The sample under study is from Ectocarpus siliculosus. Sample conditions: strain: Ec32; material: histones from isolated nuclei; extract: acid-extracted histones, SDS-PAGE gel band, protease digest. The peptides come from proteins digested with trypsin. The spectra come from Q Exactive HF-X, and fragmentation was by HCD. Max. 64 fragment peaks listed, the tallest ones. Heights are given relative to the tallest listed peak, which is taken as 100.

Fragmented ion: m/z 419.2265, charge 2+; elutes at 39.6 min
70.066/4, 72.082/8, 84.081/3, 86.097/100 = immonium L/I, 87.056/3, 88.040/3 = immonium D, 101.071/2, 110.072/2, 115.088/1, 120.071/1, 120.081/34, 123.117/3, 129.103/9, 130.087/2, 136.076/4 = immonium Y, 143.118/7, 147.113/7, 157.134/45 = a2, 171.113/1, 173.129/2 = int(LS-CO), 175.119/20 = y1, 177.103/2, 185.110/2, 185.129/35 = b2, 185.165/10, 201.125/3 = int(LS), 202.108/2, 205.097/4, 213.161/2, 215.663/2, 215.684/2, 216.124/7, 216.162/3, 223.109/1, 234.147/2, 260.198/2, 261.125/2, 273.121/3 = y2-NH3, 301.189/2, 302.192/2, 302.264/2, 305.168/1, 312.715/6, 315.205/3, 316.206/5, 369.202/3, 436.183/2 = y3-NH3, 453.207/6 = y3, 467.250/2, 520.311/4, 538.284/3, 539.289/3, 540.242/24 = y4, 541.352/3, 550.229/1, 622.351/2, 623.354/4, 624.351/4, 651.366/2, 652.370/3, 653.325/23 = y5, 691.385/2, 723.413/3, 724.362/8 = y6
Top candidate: LALSYDR
Conf.: very strong, 98%
Molecular formula: C37H60N10O12
Calculated monoisotopic mass: 836.4392 Da
Share of listed intensity explained: 59%
Order not fixed by the main ion series: Y5-D6